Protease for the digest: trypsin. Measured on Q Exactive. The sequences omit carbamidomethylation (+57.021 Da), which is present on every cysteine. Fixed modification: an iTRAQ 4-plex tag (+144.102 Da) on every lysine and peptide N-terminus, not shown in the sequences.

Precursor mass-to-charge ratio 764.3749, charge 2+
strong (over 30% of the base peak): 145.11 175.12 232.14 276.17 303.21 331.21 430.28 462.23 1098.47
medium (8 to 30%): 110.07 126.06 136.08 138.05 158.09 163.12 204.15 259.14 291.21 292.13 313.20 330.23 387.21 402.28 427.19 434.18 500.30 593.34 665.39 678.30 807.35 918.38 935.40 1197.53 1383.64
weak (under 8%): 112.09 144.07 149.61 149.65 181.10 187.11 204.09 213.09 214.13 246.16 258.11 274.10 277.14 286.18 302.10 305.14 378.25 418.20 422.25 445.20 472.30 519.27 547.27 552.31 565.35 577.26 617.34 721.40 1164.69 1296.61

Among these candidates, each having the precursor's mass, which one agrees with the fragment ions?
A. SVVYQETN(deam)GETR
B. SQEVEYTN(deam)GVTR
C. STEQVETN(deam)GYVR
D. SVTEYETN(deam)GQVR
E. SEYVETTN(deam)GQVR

A
b and y ions matched to peaks: 15 for A, 4 for B, 4 for C, 5 for D and 3 for E.

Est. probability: 99%
Marked peaks:
mz,ion
462.23,y4
232.14,b1
331.21,b2
276.17,y2
175.12,y1
430.28,b3
1098.47,y9
145.11,intact tag
303.21,a2
204.15,a1
1197.53,y10
402.28,a3
259.14,y2-NH3
136.08,Y immonium
678.30,y6
935.40,y8
292.13,internal-YQ
158.09,y1-NH3
807.35,y7
313.20,b2-H2O
918.38,y8-NH3
593.34,b4
445.20,y4-NH3
721.40,b5
1296.61,y11
577.26,y5
258.11,internal-QE
565.35,a4
302.10,internal-N(deam)GE
274.10,internal-TN(deam)G
112.09,R-NH3 immonium